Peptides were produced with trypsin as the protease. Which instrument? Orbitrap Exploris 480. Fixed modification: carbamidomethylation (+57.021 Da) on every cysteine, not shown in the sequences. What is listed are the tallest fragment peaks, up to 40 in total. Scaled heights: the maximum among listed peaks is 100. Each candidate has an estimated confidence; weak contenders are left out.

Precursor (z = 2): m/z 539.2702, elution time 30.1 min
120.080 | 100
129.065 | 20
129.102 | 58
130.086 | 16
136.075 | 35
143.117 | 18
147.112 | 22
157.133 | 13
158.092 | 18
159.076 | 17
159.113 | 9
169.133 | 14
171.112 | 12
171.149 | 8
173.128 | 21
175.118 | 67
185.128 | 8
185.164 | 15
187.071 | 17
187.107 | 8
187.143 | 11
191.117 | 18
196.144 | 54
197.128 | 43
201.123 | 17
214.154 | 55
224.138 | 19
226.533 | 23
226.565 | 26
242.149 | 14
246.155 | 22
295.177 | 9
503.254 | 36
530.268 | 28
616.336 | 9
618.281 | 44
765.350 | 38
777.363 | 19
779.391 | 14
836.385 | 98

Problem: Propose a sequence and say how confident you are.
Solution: QIAFDQEAR
Conf.: 99%
Lower-ranked matches: none found

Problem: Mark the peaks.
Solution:
- 120.08: imm(F)
- 157.13: internal IA-CO
- 158.09: y1-NH3
- 175.12: y1
- 185.13: internal IA
- 214.15: a2
- 224.14: b2-H2O
- 242.15: b2
- 246.16: y2
- 295.18: b3-H2O
- 503.25: y4
- 530.27: precursor-H2O 2+
- 618.28: y5
- 765.35: y6
- 836.39: y7

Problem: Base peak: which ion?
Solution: At m/z 120.080: imm(F), corresponding to the immonium ion of phenylalanine.

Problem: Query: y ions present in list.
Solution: y1, y2, y4, y5, y6 and y7.